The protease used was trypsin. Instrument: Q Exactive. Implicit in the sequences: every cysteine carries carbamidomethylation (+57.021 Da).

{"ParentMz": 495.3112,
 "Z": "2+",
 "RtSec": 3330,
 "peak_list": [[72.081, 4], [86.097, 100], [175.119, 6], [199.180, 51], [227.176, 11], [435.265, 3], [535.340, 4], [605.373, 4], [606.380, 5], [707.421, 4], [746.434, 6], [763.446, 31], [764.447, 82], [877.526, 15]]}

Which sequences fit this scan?
1. LLGTAVFIR (99%)

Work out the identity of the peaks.
mz,ion
72.081,imm. V
86.097,imm. L/I
175.119,y1
199.180,a2
227.176,b2
435.265,y3
605.373,y5
746.434,y7-NH3
763.446,y7